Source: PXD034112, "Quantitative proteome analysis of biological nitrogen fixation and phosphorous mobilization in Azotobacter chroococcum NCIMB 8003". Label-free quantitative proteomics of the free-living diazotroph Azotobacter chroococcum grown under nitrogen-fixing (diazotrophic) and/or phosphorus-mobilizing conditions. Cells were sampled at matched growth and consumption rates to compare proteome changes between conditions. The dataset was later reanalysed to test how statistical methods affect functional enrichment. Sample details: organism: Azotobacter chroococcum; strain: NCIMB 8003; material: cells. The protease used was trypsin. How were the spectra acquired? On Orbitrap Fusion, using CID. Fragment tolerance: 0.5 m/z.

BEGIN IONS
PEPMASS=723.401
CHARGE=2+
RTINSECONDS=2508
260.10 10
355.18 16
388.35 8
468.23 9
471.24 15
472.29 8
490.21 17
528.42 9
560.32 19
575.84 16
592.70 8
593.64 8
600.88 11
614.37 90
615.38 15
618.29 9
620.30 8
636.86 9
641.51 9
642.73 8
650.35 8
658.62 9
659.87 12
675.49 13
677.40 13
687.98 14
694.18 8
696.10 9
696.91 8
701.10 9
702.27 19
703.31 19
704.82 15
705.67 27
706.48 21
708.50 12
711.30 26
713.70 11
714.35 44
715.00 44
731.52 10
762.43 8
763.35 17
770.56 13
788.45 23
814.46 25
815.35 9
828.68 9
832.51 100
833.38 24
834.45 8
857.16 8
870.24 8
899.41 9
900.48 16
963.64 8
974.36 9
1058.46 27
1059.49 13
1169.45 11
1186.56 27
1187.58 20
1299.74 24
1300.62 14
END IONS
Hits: {"AFRDQLTPEQLK": "99%"}
Chemical formula: C64H104N18O20 | Monoisotopic mass: 1444.7674 Da | Share of listed intensity explained: 46% | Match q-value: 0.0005 | Precursor neutral mass: 1444.787 Da
Matched peaks: y(2) at 260.10; y(3) at 388.35; b(4) at 490.21; y(5) at 614.37; y(5) M+1 at 615.38; b(5) at 618.29; b(11)++ at 650.35; y(11)++ at 687.98; prec-H2O++ at 714.35; b(7)-H2O at 814.46; b(7) at 832.51; b(7) M+1 at 833.38; b(9) at 1058.46; b(9) M+1 at 1059.49; b(10)-NH3 at 1169.45; b(10) at 1186.56; b(10) M+1 at 1187.58; b(11) at 1299.74; b(11) M+1 at 1300.62